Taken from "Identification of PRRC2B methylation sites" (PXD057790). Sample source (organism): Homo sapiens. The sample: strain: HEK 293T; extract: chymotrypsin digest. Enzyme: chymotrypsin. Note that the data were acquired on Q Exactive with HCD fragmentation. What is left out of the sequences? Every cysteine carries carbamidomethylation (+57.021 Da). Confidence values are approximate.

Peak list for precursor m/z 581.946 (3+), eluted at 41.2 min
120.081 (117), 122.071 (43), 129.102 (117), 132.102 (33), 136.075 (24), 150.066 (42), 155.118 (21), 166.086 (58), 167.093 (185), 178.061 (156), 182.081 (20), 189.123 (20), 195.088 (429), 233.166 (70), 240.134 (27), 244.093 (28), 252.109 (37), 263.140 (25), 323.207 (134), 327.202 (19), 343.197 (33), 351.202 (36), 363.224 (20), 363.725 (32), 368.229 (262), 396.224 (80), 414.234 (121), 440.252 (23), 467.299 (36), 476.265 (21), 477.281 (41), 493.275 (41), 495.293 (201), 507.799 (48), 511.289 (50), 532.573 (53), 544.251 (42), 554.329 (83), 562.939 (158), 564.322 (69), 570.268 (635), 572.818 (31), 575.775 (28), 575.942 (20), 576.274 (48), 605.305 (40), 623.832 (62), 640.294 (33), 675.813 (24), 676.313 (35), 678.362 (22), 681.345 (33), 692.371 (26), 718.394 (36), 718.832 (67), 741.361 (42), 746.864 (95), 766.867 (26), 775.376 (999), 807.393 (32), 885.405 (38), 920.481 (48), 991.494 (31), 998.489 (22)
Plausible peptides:
* GHGMDRVGSEIERMGL - 0.99
Mods: none | Elemental formula: C70H118N24O24S2 | Monoisotopic mass: 1742.8192 Da | Matched intensity: 53% | Bond coverage: 11 of 15 | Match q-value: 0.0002 | Neutral mass: 1742.816 Da
Annotated peaks:
- y1, 132.102
- y2, 189.123
- y4, 476.265
- y5, 605.305
- y6, 718.394
- y9, 991.494
- y11^2+, 623.832
- y12^2+, 681.345
- y13^2+, 746.864
- y14^2+, 775.376
- y15^3+, 562.939
- b2, 195.088
- b3, 252.109
- b11^2+, 570.268
- y14-NH3^2+, 766.867
- a2, 167.093
- precursor-H2O^3+, 575.942
- precursor-NH3^3+, 576.274